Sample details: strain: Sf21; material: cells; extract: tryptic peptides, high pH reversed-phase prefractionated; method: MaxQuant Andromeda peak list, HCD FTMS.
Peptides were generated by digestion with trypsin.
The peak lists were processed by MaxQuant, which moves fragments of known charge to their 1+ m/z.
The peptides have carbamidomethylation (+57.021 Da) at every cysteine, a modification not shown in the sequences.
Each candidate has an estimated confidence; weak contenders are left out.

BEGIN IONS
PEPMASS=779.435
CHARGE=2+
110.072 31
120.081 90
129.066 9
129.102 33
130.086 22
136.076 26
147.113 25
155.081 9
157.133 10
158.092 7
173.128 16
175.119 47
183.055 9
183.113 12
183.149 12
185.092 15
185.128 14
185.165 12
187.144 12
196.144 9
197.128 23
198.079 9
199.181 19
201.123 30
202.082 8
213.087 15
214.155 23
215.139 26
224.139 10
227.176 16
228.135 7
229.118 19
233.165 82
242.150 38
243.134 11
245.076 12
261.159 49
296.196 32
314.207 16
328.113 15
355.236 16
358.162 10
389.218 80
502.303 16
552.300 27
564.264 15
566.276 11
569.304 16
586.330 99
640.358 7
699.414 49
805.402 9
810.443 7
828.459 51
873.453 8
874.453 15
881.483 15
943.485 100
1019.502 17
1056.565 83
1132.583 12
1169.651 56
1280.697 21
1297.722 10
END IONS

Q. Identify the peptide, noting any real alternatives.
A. FIQLIDELPSLNR
P(correct): 0.99

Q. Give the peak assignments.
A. 120.081 [Imm-F], 158.092 [y1-NH3], 173.128 [internal-SL-CO], 175.119 [y1], 183.113 [internal-SL-H2O], 185.092 [internal-PS], 199.181 [internal-LI-CO], 201.123 [internal-SL], 214.155 [internal-IQ-CO], 215.139 [internal-EL-CO], 227.176 [internal-LI], 228.135 [internal-LN], 229.118 [internal-ID], 233.165 [a2], 242.150 [internal-IQ], 243.134 [internal-EL], 245.076 [internal-DE], 261.159 [b2], 355.236 [internal-IQL], 358.162 [internal-IDE], 389.218 [b3], 502.303 [b4], 569.304 [y5-NH3], 586.330 [y5], 640.358 [y11-H2O(2+)], 699.414 [y6], 810.443 [y7-H2O], 828.459 [y7], 943.485 [y8], 1056.565 [y9], 1169.651 [y10], 1297.722 [y11]